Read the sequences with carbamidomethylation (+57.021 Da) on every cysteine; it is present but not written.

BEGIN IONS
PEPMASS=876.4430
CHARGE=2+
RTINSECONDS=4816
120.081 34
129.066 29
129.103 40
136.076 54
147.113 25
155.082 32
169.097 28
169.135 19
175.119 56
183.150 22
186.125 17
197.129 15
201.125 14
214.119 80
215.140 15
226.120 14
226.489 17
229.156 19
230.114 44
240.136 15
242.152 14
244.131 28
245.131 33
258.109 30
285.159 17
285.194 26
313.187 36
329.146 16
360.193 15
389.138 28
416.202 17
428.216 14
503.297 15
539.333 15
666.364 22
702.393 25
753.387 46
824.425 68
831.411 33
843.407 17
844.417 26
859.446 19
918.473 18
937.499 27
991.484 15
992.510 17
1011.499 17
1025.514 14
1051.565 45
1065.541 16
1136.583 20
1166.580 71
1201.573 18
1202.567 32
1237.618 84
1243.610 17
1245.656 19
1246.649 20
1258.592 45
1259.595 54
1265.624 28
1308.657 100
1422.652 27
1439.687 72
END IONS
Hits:
#1 GGVVMAADNLASYGSLAR	0.99
PTMs: none | Chemical formula: C74H122N22O25S | Theoretical neutral mass: 1750.8672 Da | Matched intensity: 43% | Cleavages seen: 11 of 17 | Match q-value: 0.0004 | Precursor neutral mass: 1750.871 Da
Peaks accounted for: 1308.657 [y13], 1237.618 [y12], 214.119 [b3], 1439.687 [y14], 1166.580 [y11], 824.425 [y8], 175.119 [y1], 136.076 [immonium Y], 753.387 [y7], 1051.565 [y10], 313.187 [b4], 258.109 [internal-AAD], 285.194 [a4], 666.364 [y6], 186.125 [a3], 503.297 [y5], 201.125 [internal-SL]

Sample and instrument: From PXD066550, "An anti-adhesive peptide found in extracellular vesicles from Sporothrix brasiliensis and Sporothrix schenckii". The specimen is from Sporothrix sp. Proteolytic enzyme: trypsin. Precursors were fragmented using HCD; instrument: Orbitrap Exploris 480.